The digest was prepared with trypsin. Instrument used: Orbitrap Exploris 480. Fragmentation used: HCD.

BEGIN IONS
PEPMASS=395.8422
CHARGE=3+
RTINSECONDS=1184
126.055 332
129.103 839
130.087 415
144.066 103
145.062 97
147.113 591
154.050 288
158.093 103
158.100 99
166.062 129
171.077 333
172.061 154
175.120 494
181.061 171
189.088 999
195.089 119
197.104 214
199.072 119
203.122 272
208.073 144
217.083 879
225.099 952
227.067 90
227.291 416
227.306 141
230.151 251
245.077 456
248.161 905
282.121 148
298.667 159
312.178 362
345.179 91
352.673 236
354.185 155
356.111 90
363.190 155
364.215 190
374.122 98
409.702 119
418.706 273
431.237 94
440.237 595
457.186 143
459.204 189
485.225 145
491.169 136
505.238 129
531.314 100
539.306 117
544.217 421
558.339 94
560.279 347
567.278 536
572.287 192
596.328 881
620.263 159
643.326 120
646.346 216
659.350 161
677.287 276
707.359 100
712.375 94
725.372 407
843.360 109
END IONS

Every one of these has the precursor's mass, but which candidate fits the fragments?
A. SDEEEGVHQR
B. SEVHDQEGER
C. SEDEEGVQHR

C, peptide SEDEEGVQHR.

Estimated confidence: 99%
Identified fragments: 175.120 = y_1+, 312.178 = y_2+, 440.237 = y_3+, 539.306 = y_4+, 596.328 = y_5+, 298.667 = y_5++, 725.372 = y_6+, 363.190 = y_6++, 485.225 = y_8++, 217.083 = b_2+, 158.093 = y_1-NH3+, 707.359 = y_6-H2O+, 354.185 = y_6-H2O++, 418.706 = y_7-H2O++, 199.072 = b_2-H2O+, 189.088 = a_2+, 356.111 = internal EDE-H2O, 374.122 = internal EDE